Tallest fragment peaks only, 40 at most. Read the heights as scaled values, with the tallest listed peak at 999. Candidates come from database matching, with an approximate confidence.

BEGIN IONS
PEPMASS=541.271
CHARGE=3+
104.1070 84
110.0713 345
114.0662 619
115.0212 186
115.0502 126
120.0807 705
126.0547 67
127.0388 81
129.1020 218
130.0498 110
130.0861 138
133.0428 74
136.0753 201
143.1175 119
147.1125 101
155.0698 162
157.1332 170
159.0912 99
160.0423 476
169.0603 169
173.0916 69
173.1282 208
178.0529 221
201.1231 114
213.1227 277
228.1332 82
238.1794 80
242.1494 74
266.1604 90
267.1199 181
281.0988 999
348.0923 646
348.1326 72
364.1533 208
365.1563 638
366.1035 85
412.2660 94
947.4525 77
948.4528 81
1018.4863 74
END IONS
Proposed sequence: (+43.01)-AIGAFTAADSFDHKK, 65% / anything else, 35%
Observed mass: 1620.791 Da
Interpreted peaks:
110.0713	imm(H)
115.0502	b(1)
120.0807	imm(F)
129.1020	y(1)-H2O
130.0861	y(1)-NH3
147.1125	y(1)
228.1332	b(2)
242.1494	int(IGA)
412.2660	y(3)
947.4525	y(8)
948.4528	b(10)
1018.4863	y(9)

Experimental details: The sample derives from Rattus norvegicus. Sample details: method: nanoLC-MS/MS, data-dependent acquisition, label-free. Protease used: trypsin.